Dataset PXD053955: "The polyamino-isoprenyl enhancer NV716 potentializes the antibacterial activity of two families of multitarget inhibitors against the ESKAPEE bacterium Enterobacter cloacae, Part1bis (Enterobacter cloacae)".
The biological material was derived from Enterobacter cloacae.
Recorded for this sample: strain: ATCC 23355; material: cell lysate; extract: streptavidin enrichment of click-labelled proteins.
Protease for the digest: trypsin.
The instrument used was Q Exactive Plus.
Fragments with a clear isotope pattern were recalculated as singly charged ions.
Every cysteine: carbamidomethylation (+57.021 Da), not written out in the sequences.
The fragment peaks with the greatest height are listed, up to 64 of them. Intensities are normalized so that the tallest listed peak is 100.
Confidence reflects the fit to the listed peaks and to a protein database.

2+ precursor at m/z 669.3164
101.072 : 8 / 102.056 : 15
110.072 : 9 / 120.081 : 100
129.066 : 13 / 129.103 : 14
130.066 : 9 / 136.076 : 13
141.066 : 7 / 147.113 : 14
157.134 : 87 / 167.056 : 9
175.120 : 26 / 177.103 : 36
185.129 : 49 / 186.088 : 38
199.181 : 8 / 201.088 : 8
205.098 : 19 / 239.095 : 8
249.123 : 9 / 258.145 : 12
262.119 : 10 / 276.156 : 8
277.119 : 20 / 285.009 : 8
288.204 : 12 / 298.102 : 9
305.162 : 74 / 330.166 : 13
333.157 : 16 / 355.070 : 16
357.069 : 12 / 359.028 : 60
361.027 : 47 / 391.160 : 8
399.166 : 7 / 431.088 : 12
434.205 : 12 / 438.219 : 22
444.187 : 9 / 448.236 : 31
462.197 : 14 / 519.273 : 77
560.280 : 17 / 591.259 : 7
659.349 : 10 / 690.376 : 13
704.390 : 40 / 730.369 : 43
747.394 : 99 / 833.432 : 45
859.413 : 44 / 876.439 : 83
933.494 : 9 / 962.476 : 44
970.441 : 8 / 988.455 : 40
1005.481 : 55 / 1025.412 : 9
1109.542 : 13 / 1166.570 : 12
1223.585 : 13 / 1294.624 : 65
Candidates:
- AGGFEEGK[+43.0058]ACLR - 0.90
Modified residues: carbamylation on K8; Chemical formula: C55H88N18O19S; Monoisotopic mass: 1336.6194 Da; Matched intensity: 55%; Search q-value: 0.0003; Protein: Glutamine--tRNA ligase (glnS, A0ABD0BRV9); Location: 163-174; Protein's organism: Enterobacter cloacae; Measured neutral mass: 1336.618 Da; Order not fixed by the main ion series: A1-G2
Marked peaks: {"175.120": "y1", "288.204": "y2", "448.236": "y3", "519.273": "y4", "690.376": "y5", "747.394": "y6", "876.439": "y7", "1005.481": "y8", "129.066": "b2", "186.088": "b3", "333.157": "b4", "462.197": "b5", "730.369": "y6-NH3", "859.413": "y7-NH3", "988.455": "y8-NH3", "444.187": "b5-H2O", "101.072": "a2", "305.162": "a4", "434.205": "a5", "177.103": "internal GF-CO", "205.098": "internal GF", "249.123": "internal FE-CO", "262.119": "internal GGF", "277.119": "internal FE", "391.160": "internal GGFE", "102.056": "imm E", "120.081": "imm F"}